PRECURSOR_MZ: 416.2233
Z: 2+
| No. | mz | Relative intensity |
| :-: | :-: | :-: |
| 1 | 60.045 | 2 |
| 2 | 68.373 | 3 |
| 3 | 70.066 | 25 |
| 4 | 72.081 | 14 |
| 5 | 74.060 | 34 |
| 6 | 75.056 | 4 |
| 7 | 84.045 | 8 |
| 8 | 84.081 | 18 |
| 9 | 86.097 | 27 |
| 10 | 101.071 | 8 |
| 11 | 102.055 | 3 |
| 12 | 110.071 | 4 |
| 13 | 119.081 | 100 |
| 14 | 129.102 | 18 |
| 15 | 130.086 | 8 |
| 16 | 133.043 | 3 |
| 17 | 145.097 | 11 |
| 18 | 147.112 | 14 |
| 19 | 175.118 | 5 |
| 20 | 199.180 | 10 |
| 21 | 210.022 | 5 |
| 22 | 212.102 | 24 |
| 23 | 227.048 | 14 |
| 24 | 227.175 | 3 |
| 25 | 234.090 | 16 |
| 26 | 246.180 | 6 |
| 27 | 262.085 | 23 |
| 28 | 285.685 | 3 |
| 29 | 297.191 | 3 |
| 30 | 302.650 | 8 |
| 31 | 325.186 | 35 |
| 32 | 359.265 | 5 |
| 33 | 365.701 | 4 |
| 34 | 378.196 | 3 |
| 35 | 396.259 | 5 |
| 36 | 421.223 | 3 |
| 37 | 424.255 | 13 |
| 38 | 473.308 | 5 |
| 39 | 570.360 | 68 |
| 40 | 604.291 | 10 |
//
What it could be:
1. TC(cam)PNIVK, probability 99%
Modified residues: carbamidomethylation on C2
Formula: C35H62N10O11S
Precursor error: +0.0 ppm
Backbone bonds with an ion: 6 of 6
Species: Mus musculus
Observed mass: 830.432 Da
Stretches of unproven order: none
Annotation: 70.07 (imm(P)), 72.08 (imm(V)), 74.06 (a1), 84.08 (imm(K-17)), 86.10 (imm(L/I)), 129.10 (y1-18), 130.09 (y1-17), 133.04 (imm(C(cam))), 147.11 (y1), 212.10 (PN internal), 234.09 (a2), 246.18 (y2), 262.09 (b2), 285.69 (y5^2), 325.19 (PNI internal), 359.27 (y3), 365.70 (y6^2), 424.26 (PNIV internal), 473.31 (y4), 570.36 (y5)

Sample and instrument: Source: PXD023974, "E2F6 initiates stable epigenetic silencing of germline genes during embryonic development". The sample is from Mus musculus. The measurements were made on Q Exactive Plus.